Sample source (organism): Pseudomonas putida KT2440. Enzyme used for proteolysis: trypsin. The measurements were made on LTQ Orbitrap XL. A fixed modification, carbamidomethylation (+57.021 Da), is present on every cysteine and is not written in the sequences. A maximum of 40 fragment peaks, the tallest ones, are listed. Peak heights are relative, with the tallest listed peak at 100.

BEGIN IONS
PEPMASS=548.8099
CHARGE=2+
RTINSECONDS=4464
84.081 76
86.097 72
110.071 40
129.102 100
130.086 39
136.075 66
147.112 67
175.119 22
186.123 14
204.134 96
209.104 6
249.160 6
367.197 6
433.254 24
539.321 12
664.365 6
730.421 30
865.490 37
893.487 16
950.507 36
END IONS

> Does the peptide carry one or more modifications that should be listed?
No, there is none to report.

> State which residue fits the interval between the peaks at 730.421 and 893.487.
A gap of 163.066 fits tyrosine (Y), residue mass 163.063.

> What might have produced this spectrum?
LYRPLSYGK (almost certain)

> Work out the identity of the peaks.
129.102 y(1)-H2O, 204.134 y(2), 84.081 immonium K-NH3, 86.097 immonium L/I, 147.112 y(1), 136.075 immonium Y, 130.086 y(1)-NH3, 865.490 a(7), 950.507 b(8), 730.421 b(6), 433.254 b(3), 893.487 b(7), 186.123 y(2)-H2O, 249.160 a(2), 367.197 y(3), 664.365 y(6)

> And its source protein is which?
ATP-binding protein (PP_3988, Q88FU4), residues 409 to 417.

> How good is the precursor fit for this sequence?
Theory gives m/z 548.8111; the error is then -2.2 ppm.

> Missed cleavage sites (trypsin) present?
None were missed.

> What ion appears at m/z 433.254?
At m/z 433.254 the ion is b(3), which denotes the first 3 residues (LYR), charge 1+.